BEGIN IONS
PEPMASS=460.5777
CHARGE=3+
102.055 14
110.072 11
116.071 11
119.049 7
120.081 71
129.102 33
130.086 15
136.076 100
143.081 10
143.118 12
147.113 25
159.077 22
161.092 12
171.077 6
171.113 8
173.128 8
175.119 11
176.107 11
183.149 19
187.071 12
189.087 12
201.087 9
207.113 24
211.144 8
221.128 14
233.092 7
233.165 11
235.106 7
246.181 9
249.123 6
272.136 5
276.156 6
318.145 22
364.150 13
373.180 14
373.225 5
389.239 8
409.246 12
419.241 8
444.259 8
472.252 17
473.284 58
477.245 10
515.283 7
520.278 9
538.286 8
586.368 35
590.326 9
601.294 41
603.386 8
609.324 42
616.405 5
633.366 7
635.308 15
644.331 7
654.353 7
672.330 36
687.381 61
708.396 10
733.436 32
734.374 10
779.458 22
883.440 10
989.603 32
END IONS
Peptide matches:
* RDTVEAVAEYVK [0.99]
Calculated mass: 1378.7092 Da
Intensity explained: 36%
Bonds covered: 10 of 11
From protein: Uncharacterized protein (NEMVEDRAFT_v1g79458, A7REY8)
Residues: 117-128
Organism: Nematostella vectensis
Measured neutral mass: 1378.711 Da
Residues whose order the peaks leave open: R1-D2
Assigned peaks: 147.113 is y1+, 246.181 is y2+, 409.246 is y3+, 538.286 is y4+, 609.324 is y5+, 708.396 is y6+, 272.136 is b2+, 373.180 is b3+, 472.252 is b4+, 601.294 is b5+, 672.330 is b6+, 129.102 is y1-H2O+, 130.086 is y1-NH3+, 520.278 is y4-H2O+, 444.259 is a4+, 364.150 is internal-AEY, 102.055 is imm(E), 136.076 is imm(Y)

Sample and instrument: Source organism: Nematostella vectensis. The peptides come from proteins digested with trypsin. Spectrometer: Q Exactive. Where isotope peaks gave a fragment's charge, it was converted to its singly charged m/z.